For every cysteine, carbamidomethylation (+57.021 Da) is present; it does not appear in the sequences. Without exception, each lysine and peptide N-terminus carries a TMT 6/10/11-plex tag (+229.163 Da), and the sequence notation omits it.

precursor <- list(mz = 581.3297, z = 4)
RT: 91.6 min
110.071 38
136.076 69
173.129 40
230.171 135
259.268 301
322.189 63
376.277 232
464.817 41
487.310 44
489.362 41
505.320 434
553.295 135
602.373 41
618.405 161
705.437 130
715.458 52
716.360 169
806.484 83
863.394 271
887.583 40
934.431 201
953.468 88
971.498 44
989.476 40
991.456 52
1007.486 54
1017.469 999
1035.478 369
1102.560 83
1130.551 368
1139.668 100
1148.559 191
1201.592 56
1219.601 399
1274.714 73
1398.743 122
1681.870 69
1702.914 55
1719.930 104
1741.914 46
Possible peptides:
1. HADYM(+15.99)ATLALIATSIEK 0.90
Modified residues: oxidation on M5
Molecular formula: C98[13C]8H174N22[15N]2O31S
Error: +8.2 ppm
Backbone bonds with an ion: 12 of 16
Species: Bacillus subtilis
Neutral mass: 2321.290 Da
Order taken from the database: H1-D3, L10-A12
Annotated peaks: 110.07 H immonium | 136.08 Y immonium | 230.17 tag ion | 376.28 y1 | 487.31 y2-H2O | 505.32 y2 | 553.30 b3 | 618.41 y3 | 705.44 y4 | 716.36 b4 | 806.48 y5 | 863.39 b5 | 934.43 b6 | 1007.49 a7 | 1017.47 b7-H2O | 1035.48 b7 | 1130.55 b8-H2O | 1148.56 b8 | 1201.59 b9-H2O | 1219.60 b9

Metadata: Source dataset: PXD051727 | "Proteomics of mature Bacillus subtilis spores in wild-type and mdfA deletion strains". Species: Bacillus subtilis PY79. Sample conditions: strain: PY79; material: mature spores; extract: high pH reversed-phase peptide fraction; fraction: 6. Digested with trypsin. MS used: Orbitrap Fusion.